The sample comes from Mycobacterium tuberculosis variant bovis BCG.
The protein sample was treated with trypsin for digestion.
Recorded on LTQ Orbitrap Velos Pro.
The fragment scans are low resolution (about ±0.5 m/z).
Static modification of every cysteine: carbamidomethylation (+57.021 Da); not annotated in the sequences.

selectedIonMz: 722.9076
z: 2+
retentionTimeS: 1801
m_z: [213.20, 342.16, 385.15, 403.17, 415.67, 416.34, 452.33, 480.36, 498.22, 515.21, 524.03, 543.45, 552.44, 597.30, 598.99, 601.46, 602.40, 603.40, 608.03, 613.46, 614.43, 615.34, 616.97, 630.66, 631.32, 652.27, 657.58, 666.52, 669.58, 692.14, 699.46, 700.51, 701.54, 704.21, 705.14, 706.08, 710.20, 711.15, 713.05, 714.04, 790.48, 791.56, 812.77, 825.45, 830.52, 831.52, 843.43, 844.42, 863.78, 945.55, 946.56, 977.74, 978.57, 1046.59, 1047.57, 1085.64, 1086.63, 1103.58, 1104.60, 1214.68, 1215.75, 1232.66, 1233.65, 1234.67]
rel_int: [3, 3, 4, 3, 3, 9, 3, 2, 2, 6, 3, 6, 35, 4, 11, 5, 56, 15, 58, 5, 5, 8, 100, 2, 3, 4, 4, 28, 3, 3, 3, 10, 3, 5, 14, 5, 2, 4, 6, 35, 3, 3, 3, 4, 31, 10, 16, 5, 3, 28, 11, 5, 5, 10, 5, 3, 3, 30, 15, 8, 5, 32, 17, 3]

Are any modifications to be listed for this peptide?
No, none to report.

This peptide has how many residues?
Peptide length = 13 residues.

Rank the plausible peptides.
LVEGTDLDSVLKR
Assignment confidence: 99%

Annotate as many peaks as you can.
ion	m/z
y3	416.34
y5	602.40
y7	830.52
y8	945.55
y9	1046.59
y10	1103.58
y10²⁺	552.44
y11	1232.66
y11²⁺	616.97
y12²⁺	666.52
b2	213.20
b3	342.16
b6	615.34
b8	843.43
y6-H2O	699.46
y10-H2O	1085.64
y11-H2O	1214.68
y11-H2O²⁺	608.03
b6-H2O	597.30
b8-H2O	825.45
parent-H2O²⁺	714.04
y5+i	603.40
y7+i	831.52
b8+i	844.42
y8+i	946.56
y9+i	1047.57
y10+i	1104.60
y11-H2O+i	1215.75
y11+i	1233.65

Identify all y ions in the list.
y3, y5, y7, y8, y9, y10, y11 and y12.